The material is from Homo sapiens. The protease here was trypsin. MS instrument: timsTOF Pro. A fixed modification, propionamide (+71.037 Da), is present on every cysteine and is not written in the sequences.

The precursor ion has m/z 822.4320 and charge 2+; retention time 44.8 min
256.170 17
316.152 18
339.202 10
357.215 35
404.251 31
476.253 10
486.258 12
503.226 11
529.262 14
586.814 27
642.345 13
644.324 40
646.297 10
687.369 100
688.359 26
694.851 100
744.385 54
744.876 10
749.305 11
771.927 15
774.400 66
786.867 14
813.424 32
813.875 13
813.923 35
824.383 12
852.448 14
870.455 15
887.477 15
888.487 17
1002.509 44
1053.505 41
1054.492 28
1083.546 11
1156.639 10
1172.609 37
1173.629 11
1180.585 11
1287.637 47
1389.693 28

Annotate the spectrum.
y_3: 404.251
y_6: 687.369
y_7: 774.400
y_8: 887.477
y_9: 1002.509
y_11: 1172.609
y_11^2+: 586.814
y_12: 1287.637
y_12^2+: 644.324
y_13^2+: 694.851
y_14^2+: 744.385
b_3: 256.170
b_4: 357.215
b_6: 529.262
b_7: 642.345
b_9: 870.455
b_4-H2O: 339.202
b_9-H2O: 852.448
precursor-H2O^2+: 813.424
precursor-NH3^2+: 813.923
internal-VTN[+0.9840]: 316.152

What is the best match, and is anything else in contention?
GVVTN[+0.9840]GLDLSPADEKK, probability 99%

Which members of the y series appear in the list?
y3, y6, y7, y8, y9, y11, y12, y13 and y14.

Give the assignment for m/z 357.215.
You are looking at b_4 at m/z 357.215, which corresponds to the first 4 residues (GVVT), charge 1+.